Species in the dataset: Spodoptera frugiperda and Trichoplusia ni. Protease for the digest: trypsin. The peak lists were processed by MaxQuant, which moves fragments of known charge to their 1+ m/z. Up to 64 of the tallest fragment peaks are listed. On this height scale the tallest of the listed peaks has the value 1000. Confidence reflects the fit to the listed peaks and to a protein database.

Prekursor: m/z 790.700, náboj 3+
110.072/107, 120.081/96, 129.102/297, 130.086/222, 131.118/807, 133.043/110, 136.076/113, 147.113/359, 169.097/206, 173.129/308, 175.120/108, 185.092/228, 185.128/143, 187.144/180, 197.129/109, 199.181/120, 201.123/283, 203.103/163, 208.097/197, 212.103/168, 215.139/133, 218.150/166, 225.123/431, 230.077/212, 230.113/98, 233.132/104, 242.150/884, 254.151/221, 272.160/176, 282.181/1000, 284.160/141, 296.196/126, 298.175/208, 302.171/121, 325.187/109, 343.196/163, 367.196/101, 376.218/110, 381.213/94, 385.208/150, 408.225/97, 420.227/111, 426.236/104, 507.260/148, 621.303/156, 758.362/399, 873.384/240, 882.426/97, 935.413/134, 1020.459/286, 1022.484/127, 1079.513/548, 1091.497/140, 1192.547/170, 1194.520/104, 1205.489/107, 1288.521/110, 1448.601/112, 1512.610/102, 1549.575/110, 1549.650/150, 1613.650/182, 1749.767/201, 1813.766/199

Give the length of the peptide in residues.
Peptide length = 20 residues.

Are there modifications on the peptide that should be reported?
Yes: carbamidomethylation on C9, oxidation on M10 and carbamidomethylation on C18.

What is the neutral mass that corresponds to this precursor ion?
That works out to 2369.078 Da: (m/z − 1.00728) × 3.

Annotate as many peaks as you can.
147.113 = y1; 420.227 = y3; 507.260 = y4; 621.303 = y5; 758.362 = y6; 873.384 = y7; 1020.459 = y8; 1091.497 = y9; 1512.610 = y12; 1613.650 = y13; 1813.766 = y15; 242.150 = b2; 343.196 = b3; 129.102 = y1-H2O; 130.086 = y1-NH3; 1448.601 = y12-CH4SO; 1549.650 = y13-CH4SO; 1749.767 = y15-CH4SO; 225.123 = b2-NH3; 325.187 = b3-H2O; 426.236 = b4-H2O; 284.160 = int. TIS-H2O; 302.171 = int. TIS; 110.072 = imm. H; 120.081 = imm. F; 133.043 = imm. C(cam)

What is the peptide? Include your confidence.
LQTTISLTC(+57.02)M(+15.99)NAFDHNSC(+57.02)LK
Estimated probability: 99%